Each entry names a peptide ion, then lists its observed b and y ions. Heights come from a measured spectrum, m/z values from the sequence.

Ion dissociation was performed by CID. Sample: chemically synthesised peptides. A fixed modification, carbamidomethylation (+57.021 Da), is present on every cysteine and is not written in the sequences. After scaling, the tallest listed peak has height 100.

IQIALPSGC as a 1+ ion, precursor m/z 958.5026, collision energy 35
323.1020[3%] (y3)
355.2340[3%] (b3)
420.1548[100%] (y4)
426.2711[8%] (b4)
533.2388[18%] (y5)
539.3552[23%] (b5)
604.2759[6%] (y6)
636.4079[3%] (b6)
717.3600[10%] (y7)
723.4399[3%] (b7)
780.4614[10%] (b8)
845.4186[1%] (y8)

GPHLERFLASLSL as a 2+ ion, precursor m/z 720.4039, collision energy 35
219.1339[4%] (y2)
292.1404[2%] (b3)
332.2180[2%] (y3)
405.2245[8%] (b4)
419.2500[4%] (y4)
453.7740[2%] (y8 2+)
475.7640[9%] (b8 2+)
490.2871[12%] (y5)
511.2825[11%] (b9 2+)
518.2953[13%] (y9 2+)
534.2671[10%] (b5)
554.7985[29%] (b10 2+)
574.8373[4%] (y10 2+)
603.3712[31%] (y6)
611.3406[66%] (b11 2+)
643.3668[67%] (y11 2+)
654.8566[100%] (b12 2+)
690.3682[10%] (b6)
691.8932[65%] (y12 2+)
750.4396[2%] (y7)
837.4366[7%] (b7)
906.5407[6%] (y8)
950.5207[31%] (b8)
1021.5578[32%] (b9)
1035.5834[9%] (y9)
1108.5898[10%] (b10)
1148.6674[6%] (y10)
1221.6738[7%] (b11)
1285.7263[1%] (y11)

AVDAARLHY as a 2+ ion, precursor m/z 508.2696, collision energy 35
171.1128[9%] (b2)
182.0812[6%] (y1)
286.1397[13%] (b3)
319.1401[23%] (y2)
330.1848[4%] (y5 2+)
357.1768[4%] (b4)
365.7034[22%] (y6 2+)
417.7327[100%] (b8 2+)
423.2169[44%] (y7 2+)
428.2140[2%] (b5)
432.2242[4%] (y3)
472.7511[14%] (y8 2+)
584.3151[8%] (b6)
588.3253[8%] (y4)
659.3624[76%] (y5)
697.3992[27%] (b7)
730.3995[18%] (y6)
834.4581[12%] (b8)
845.4265[52%] (y7)